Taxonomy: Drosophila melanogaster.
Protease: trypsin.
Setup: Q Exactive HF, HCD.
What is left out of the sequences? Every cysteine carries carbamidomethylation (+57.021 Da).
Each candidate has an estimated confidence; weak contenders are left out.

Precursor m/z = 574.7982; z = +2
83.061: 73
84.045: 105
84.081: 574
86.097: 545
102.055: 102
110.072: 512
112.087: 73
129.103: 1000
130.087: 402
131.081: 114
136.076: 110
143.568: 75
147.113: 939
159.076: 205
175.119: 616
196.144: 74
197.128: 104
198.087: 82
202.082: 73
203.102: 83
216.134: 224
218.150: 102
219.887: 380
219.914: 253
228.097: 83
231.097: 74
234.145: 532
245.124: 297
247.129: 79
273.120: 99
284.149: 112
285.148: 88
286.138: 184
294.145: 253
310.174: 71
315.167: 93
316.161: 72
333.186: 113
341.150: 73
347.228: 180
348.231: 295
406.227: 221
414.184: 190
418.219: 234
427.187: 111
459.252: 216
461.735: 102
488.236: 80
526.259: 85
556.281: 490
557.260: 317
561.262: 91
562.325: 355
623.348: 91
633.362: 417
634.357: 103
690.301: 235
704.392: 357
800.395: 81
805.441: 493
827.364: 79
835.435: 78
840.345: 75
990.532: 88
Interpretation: ASGGATAAGVSATK
Estimated confidence: 99%
Other contenders: -
Modified residues: none | Elemental formula: C46H81N15O19 | Calculated mass: 1147.5833 Da | Precursor error: -1.3 ppm | Bond coverage: 8 of 13 | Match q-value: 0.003 | Protein: BcDNA.GH02220 (OXA1L, Q9Y171) | Residues: 65-78 | Protein's organism: Drosophila melanogaster | Measured neutral mass: 1147.582 Da | Termini: one end was not made by the enzyme | Residues the ladder does not order: A1-S2, G9-V10, S11-T13
Peak labels: y1-H2O at 129.103 | y1 at 147.113 | imm(K-NH3) at 84.081 | y9 at 805.441 | y7 at 633.362 | y1-NH3 at 130.087 | y8 at 704.392 | y6 at 562.325 | a4 at 245.124 | y4 at 406.227 | b2 at 159.076 | a2 at 131.081 | b6-H2O at 427.187 | b4 at 273.120 | ATAA internal at 315.167 | y12 at 990.532 | b3-H2O at 198.087 | SGG internal at 202.082